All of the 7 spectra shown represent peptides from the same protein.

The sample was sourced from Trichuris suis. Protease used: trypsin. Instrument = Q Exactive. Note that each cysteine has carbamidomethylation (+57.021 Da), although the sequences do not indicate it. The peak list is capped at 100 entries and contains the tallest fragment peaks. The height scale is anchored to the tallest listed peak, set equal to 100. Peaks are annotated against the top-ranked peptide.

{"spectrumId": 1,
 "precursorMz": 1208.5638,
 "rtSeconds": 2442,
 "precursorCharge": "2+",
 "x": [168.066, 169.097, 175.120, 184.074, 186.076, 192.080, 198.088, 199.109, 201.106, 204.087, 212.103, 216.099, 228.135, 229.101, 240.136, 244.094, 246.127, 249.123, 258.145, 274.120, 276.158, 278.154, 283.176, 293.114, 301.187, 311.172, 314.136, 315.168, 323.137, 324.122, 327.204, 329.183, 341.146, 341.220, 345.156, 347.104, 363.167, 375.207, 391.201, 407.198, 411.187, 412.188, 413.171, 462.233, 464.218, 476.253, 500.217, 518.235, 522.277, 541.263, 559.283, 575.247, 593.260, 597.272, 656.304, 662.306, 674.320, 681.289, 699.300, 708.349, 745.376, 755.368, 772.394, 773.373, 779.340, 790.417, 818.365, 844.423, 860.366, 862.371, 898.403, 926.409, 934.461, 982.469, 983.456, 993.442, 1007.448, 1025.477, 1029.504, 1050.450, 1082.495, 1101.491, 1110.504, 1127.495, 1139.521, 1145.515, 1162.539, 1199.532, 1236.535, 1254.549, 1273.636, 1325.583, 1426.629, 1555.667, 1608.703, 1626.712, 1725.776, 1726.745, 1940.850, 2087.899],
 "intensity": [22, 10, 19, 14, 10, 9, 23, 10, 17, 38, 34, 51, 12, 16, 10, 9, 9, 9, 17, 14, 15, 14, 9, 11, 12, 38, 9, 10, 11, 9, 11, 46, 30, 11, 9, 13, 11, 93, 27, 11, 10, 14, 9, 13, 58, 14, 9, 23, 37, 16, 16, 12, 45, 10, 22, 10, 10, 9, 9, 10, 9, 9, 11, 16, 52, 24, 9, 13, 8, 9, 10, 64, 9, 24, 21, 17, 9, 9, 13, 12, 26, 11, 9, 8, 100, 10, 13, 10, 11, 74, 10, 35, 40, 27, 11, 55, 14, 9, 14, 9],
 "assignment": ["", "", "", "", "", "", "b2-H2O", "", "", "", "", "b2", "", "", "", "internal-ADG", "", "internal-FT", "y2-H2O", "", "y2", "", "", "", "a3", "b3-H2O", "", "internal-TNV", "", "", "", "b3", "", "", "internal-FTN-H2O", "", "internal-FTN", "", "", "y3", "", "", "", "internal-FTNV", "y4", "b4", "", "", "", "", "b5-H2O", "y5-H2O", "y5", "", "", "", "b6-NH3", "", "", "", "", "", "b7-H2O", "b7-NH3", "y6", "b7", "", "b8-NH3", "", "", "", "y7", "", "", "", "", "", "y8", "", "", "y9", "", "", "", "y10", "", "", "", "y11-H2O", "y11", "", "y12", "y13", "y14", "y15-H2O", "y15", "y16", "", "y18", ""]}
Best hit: NTIFTNVAETADGGVFWEGMEK
Reliability: 99%

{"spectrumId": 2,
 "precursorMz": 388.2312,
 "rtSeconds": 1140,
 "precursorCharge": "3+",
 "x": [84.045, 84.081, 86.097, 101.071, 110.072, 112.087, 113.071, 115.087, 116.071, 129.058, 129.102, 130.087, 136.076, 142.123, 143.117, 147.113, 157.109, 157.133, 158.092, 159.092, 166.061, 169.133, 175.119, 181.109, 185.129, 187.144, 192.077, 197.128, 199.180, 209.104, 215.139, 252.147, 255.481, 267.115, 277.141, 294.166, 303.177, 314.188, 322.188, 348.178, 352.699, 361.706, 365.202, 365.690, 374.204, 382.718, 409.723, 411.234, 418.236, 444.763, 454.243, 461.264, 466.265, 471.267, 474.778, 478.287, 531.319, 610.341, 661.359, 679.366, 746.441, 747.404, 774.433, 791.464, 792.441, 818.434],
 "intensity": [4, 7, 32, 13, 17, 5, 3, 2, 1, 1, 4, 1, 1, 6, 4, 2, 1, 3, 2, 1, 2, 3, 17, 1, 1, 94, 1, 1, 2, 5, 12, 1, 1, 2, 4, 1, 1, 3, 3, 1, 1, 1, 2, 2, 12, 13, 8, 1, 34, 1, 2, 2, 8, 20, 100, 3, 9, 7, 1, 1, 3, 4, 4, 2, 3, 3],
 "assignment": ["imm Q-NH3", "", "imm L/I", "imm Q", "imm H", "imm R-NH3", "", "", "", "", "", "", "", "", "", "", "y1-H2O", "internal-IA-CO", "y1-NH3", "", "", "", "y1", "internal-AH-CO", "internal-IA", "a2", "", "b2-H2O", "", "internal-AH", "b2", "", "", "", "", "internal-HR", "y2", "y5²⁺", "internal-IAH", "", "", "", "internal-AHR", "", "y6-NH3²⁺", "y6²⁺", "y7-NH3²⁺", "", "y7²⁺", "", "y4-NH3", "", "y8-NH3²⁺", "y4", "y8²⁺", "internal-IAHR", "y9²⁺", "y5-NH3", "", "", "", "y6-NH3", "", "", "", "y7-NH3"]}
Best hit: TIIAHRPAQR
Reliability: 99%

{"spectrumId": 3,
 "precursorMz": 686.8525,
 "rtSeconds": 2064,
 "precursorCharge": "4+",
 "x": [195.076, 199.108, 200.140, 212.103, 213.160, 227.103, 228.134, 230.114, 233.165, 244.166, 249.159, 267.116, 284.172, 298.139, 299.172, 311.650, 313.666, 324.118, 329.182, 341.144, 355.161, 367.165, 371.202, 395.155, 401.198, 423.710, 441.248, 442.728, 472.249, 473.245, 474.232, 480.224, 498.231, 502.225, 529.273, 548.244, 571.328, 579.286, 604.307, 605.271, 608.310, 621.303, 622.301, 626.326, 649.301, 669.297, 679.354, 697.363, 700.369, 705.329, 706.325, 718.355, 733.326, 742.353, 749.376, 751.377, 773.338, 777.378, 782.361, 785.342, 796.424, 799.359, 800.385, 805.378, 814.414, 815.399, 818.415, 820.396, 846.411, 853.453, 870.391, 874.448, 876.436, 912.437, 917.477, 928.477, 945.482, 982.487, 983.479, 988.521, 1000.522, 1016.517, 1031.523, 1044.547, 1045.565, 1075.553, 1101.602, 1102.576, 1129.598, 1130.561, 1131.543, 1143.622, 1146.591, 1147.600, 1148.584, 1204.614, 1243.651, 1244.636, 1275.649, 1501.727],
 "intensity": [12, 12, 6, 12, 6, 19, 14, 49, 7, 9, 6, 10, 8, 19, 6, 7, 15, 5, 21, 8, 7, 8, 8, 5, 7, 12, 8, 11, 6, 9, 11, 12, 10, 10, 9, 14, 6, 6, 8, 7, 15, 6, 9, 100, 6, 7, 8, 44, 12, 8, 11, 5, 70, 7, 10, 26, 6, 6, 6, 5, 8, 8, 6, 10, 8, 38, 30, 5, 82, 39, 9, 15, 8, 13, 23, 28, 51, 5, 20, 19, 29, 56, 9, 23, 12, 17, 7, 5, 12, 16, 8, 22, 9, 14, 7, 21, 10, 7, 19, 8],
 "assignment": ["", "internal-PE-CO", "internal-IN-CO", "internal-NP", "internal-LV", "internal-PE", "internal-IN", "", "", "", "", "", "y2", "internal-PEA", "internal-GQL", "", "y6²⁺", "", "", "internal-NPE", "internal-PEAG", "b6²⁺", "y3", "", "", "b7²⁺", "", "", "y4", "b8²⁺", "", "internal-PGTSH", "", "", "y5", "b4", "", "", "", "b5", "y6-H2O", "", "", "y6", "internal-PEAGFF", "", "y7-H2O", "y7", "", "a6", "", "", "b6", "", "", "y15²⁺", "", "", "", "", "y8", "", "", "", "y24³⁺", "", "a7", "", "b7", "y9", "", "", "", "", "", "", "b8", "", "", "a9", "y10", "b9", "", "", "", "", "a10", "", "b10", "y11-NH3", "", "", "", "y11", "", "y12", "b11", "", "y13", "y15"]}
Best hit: FREDGQLVAINPEAGFFGVAPGTSHK
Reliability: 99%

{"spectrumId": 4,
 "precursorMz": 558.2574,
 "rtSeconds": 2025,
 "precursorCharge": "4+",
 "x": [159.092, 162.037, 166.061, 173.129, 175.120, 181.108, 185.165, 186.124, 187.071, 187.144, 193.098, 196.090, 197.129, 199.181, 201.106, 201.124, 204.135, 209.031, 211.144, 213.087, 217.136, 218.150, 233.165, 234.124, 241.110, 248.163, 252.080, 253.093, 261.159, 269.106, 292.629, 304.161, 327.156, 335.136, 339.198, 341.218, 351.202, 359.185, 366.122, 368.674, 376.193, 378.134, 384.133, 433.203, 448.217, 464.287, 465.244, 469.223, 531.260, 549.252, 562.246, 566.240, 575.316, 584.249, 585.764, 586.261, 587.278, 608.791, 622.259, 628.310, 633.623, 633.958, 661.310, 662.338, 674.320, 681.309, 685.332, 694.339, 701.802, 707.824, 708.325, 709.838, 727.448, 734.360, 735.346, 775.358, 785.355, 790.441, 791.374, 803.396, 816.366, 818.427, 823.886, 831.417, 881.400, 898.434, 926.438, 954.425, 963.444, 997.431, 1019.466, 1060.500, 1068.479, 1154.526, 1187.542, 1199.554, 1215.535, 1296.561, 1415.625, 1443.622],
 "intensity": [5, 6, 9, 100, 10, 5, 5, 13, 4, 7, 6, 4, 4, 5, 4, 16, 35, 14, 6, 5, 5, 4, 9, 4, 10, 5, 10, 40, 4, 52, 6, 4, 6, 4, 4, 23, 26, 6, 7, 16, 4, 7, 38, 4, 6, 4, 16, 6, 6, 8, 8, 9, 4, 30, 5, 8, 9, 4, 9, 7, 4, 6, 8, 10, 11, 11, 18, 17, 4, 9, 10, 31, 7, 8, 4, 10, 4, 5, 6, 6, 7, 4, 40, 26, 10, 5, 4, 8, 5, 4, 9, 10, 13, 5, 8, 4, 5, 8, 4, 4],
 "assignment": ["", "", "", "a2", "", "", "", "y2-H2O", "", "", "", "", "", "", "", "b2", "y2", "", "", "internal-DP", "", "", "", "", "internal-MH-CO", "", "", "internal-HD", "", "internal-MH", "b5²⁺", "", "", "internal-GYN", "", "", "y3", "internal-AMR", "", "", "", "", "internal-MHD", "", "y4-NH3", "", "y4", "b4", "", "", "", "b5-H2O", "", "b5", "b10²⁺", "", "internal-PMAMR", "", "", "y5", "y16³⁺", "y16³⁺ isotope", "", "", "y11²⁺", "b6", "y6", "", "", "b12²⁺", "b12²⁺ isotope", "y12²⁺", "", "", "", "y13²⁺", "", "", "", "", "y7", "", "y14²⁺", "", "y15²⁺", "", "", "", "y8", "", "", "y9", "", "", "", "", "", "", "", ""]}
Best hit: SIMHDPMAMRPFMGYNFGK
Reliability: 99%

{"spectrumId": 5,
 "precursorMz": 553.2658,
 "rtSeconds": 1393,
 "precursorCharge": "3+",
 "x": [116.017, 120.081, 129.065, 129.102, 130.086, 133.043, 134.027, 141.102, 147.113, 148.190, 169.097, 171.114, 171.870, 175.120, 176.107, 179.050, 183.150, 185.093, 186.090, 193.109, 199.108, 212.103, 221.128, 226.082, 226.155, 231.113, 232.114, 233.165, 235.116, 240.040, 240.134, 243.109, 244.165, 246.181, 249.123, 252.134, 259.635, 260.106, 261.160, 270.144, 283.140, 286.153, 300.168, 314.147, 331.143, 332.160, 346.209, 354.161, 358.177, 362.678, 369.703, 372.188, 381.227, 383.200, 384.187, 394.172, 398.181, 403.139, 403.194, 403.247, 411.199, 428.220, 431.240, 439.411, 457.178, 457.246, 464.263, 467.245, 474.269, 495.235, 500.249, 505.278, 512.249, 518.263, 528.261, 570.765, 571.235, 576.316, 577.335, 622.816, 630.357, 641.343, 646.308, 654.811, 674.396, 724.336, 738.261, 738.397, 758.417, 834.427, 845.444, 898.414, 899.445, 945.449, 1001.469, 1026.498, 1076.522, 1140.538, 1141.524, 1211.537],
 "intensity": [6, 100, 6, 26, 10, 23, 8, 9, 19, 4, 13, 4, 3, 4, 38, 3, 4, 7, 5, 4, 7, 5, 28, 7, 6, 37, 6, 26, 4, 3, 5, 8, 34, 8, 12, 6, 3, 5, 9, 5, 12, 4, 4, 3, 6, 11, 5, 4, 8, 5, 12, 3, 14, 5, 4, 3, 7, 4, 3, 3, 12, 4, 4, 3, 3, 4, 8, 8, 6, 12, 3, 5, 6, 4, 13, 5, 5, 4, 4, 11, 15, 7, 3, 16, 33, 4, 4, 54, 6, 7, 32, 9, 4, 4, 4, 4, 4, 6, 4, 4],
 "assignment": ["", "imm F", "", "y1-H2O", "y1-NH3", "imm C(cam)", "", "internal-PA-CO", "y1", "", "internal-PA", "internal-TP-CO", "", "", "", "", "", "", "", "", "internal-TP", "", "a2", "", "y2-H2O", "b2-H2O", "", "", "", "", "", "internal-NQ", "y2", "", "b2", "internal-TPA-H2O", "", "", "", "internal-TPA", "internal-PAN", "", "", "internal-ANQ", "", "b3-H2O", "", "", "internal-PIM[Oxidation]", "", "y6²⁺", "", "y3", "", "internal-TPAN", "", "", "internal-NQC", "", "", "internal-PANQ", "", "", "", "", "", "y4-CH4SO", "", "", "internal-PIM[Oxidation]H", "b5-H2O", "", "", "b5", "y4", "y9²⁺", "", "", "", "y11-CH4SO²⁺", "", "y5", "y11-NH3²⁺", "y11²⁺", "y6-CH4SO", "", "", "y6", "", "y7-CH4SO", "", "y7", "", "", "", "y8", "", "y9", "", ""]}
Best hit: FTTPANQCPIM[Oxidation]HPK
Reliability: 99%

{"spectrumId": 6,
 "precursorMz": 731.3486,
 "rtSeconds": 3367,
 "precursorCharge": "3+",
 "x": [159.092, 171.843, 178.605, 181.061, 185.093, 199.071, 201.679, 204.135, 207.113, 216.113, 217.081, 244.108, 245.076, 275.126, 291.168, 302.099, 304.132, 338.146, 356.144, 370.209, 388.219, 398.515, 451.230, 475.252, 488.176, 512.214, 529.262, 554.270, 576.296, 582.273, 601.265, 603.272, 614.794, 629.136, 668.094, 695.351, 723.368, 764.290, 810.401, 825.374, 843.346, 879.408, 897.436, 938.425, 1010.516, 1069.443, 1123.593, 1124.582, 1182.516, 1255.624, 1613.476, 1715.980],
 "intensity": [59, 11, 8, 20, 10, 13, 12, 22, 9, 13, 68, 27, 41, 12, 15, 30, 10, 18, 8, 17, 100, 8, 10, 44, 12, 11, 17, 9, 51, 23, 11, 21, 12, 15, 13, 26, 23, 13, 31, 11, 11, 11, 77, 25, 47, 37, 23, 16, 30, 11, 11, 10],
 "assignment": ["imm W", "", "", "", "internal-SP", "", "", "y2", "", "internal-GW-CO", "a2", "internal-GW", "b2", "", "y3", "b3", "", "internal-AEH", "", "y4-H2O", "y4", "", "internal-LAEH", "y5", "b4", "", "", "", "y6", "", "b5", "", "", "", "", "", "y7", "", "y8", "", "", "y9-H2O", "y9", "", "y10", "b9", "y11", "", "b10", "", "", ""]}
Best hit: DEGWLAEHMLISSFTSPSGK
Reliability: 99%

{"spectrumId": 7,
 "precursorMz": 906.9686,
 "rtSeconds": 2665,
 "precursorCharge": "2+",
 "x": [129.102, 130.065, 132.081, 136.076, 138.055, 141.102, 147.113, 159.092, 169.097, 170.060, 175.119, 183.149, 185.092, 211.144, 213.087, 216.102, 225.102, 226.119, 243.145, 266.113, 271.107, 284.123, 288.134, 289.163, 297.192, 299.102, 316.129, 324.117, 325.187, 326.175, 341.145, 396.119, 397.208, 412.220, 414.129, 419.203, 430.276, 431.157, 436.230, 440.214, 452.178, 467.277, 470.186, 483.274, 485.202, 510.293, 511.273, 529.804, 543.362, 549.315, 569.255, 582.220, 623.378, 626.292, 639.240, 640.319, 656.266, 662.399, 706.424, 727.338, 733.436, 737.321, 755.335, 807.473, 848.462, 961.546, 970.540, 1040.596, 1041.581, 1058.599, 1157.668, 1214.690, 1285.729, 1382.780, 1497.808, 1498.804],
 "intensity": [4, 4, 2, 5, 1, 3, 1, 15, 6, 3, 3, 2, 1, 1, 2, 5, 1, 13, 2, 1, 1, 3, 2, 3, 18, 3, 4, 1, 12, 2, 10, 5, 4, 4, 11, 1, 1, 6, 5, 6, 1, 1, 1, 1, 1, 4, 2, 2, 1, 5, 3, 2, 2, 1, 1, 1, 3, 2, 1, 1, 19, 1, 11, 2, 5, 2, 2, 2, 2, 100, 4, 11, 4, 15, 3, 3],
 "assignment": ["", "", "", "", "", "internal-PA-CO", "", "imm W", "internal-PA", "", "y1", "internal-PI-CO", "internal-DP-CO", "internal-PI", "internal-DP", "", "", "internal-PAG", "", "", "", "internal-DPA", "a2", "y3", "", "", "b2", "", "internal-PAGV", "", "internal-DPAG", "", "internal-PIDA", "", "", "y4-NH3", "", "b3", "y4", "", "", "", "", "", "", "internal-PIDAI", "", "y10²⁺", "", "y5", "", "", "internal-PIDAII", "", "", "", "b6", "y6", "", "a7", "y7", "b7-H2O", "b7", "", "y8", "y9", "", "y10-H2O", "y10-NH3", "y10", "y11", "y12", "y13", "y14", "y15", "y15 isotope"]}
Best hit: WEDPAGVPIDAIIFGGR
Reliability: 99%

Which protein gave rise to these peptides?
phosphoenolpyruvate carboxykinase (GTP) (M513_02015, A0A085MIT4).

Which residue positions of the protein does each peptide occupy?
TIIAHRPAQR (250-259), DEGWLAEHMLISSFTSPSGK (290-309), FREDGQLVAINPEAGFFGVAPGTSHK (350-375), NTIFTNVAETADGGVFWEGMEK (387-408), FTTPANQCPIMHPK (440-453), WEDPAGVPIDAIIFGGR (454-470), SIMHDPMAMRPFMGYNFGK (508-526).

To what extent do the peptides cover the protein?
In residues: 128 of 655, or 20%.